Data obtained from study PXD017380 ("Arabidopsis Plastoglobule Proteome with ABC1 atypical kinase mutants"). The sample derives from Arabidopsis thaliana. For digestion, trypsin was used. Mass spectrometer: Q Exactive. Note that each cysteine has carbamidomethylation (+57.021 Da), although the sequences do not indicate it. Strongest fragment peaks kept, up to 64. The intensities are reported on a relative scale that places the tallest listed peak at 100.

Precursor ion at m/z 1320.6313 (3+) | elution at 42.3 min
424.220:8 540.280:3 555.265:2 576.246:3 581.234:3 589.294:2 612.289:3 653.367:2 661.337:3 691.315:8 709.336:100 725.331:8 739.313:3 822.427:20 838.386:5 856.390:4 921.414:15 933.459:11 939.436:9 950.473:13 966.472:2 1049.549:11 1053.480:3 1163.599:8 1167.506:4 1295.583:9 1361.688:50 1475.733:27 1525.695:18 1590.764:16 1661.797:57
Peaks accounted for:
y3+ +YNK 424.220
y4+ +M 555.265
y5+ +G 612.289
y6+ +P 709.336
y7+ +L 822.427
y8+ +Q 950.473
y9+ +V 1049.549
y10+ +N 1163.599
y12+ +PT 1361.688
y13+ +N 1475.733
y14+ +D 1590.764
y15+ +A 1661.797
b6+ 576.246
b7+ +Y 739.313
b9+ +TV 939.436
b10+ +N 1053.480
b11+ +N 1167.506
b12+ +Q 1295.583
b14+ +MV 1525.695
y8-NH3+ 933.459
b9-H2O+ 921.414
PTNVQ internal 540.280
PTNVQL internal 653.367
Call: MGGTTQYTVNNQMVNATLM(+15.99)NIADNPTNVQLPGMYNK
Estimated confidence: medium
Lower-ranked matches: MGGTTQYTVNNQM(+15.99)VNATLMNIADNPTNVQLPGMYNK (very low)